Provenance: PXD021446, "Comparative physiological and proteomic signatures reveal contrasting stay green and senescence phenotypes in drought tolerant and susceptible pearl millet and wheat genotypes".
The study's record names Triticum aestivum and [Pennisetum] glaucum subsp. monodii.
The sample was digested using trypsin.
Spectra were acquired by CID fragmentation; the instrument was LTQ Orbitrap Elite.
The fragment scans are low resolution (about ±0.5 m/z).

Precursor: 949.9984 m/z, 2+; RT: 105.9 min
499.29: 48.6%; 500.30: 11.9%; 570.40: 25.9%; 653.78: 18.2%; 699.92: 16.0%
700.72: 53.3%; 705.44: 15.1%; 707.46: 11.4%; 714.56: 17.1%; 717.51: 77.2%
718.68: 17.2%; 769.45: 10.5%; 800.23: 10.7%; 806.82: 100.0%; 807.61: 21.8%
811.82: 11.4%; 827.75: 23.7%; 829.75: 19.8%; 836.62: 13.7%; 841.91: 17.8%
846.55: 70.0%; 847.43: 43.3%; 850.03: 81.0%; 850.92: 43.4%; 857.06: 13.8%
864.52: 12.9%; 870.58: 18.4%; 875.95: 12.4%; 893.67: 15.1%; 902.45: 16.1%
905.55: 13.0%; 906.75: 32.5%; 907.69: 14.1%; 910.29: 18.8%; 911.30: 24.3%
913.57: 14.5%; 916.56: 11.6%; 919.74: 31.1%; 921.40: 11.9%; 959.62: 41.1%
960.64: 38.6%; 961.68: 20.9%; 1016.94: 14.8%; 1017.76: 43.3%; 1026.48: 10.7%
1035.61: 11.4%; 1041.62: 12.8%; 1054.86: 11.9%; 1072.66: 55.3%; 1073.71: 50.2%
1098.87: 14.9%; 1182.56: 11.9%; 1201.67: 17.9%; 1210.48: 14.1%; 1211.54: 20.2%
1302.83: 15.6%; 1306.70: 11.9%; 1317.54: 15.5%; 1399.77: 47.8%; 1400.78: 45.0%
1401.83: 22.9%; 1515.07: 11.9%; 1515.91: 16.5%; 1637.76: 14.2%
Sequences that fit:
  LSSPDPTELLEFAGGLPR | 0.99
Modified residues: none; Molecular formula: C85H135N21O28; Mass error: +1.9 ppm; Share of listed intensity explained: 46%; Cleavages seen: 12 of 17; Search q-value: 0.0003; Observed mass: 1897.982 Da; Residues whose order the peaks leave open: P4-D5, G14-R18
Annotated peaks: y15 2+ at 806.82; y16 2+ at 850.03; y7 at 717.51; y8 at 846.55; y10 at 1072.66; y13 2+ at 700.72; y5 at 499.29; y13 at 1399.77; y8 isotope at 847.43; y9 at 959.62; y6 at 570.40; y11 at 1201.67; y7 isotope at 718.68; y12 at 1302.83; y17 2+ at 893.67; b5 at 500.30; b11 at 1182.56; b10-H2O at 1035.61